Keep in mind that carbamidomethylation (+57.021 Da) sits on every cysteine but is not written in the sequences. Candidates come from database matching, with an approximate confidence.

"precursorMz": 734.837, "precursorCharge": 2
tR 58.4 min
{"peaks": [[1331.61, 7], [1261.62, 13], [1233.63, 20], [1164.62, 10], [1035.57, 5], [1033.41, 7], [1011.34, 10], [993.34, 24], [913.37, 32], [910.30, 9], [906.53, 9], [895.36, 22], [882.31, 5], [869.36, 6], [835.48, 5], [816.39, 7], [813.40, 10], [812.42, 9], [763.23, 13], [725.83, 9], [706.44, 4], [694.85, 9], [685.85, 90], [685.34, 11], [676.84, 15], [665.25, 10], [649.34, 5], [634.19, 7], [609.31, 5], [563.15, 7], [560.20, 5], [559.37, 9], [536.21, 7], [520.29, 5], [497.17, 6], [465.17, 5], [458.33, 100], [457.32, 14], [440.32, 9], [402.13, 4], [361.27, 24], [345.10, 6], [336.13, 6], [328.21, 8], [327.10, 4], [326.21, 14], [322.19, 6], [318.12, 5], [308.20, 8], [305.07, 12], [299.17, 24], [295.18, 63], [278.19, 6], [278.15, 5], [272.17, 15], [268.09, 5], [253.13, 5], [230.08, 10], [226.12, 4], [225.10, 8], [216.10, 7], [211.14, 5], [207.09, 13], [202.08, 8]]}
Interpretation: HS[+79.9663]EEAEFTPPLK[+4.0251], probability 99%
Chemical formula: C62H90[2H]4N15O24P; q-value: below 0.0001; Source protein: DNA-directed RNA polymerase I subunit RPA43 (POLR1F, Q3B726); Protein positions: 315-326; Species: Homo sapiens; Precursor neutral mass: 1467.659 Da
Identified fragments: 361.27 y3, 458.33 y4, 559.37 y5, 706.44 y6, 835.48 y7, 906.53 y8, 1035.57 y9, 1164.62 y10, 1331.61 y11, 305.07 b2, 563.15 b4, 634.19 b5, 763.23 b6, 910.30 b7, 1011.34 b8, 440.32 y4-H2O, 1233.63 y11-H3PO4, 207.09 b2-H3PO4, 336.13 b3-H3PO4, 465.17 b4-H3PO4, 536.21 b5-H3PO4, 665.25 b6-H3PO4, 913.37 b8-H3PO4, 993.34 b8-H2O, 497.17 b8-H2O 2+, 882.31 a7, 685.85 p-H3PO4 2+, 725.83 p-H2O 2+, 211.14 internal-PL, 308.20 internal-PPL

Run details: The sample is from Homo sapiens. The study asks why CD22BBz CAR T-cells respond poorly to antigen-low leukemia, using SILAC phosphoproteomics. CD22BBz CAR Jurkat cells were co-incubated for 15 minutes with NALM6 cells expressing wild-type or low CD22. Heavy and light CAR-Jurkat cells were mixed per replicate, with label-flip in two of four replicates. Experimental condition: strain: Jurkat (CD22BBz CAR clone) co-incubated with NALM6; material: cells; time: 15 min co-incubation; extract: phosphopeptides (TiO2 and Fe-NTA enrichment); fraction: high pH fraction 5. The digestion used trypsin. Instrument: Q Exactive HF-X; fragmentation: HCD.